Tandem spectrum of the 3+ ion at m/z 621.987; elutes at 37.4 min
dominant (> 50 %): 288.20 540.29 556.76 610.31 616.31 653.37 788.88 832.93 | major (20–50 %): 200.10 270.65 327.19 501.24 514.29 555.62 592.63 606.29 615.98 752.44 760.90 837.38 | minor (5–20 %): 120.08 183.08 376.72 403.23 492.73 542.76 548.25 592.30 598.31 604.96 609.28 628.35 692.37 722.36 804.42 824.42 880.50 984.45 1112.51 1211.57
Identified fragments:
| m/z | ion |
|---|---|
| 288.20 | y2 |
| 403.23 | y3 |
| 540.29 | y4 |
| 270.65 | y4++ |
| 653.37 | y5 |
| 327.19 | y5++ |
| 752.44 | y6 |
| 376.72 | y6++ |
| 880.50 | y7 |
| 514.29 | y8++ |
| 628.35 | y10++ |
| 692.37 | y11++ |
| 760.90 | y12++ |
| 804.42 | y13++ |
| 832.93 | y14++ |
| 555.62 | y14+++ |
| 598.31 | y15+++ |
| 200.10 | b2 |
| 609.28 | b6 |
| 722.36 | b7 |
| 837.38 | b8 |
| 984.45 | b9 |
| 492.73 | b9++ |
| 1112.51 | b10 |
| 556.76 | b10++ |
| 1211.57 | b11 |
| 606.29 | b11++ |
| 788.88 | b14++ |
| 824.42 | y14-NH3++ |
| 183.08 | b2-NH3 |
| 548.25 | b10-NH3++ |
| 615.98 | prec-H2O+++ |
| 616.31 | prec-NH3+++ |
| 120.08 | imm F |
Peptide: AQGSHQIDFQVLHDLR [99%]
Modifications: none
Molecular formula: C81H126N26O25
Explained intensity: 88%
Backbone bonds with an ion: 14 of 15
Measured neutral mass: 1862.939 Da
Residues the ladder does not order: L15-R16

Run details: Recorded for this sample: run type: standard. Dissociation method: HCD. These are synthetic peptides, not a digest.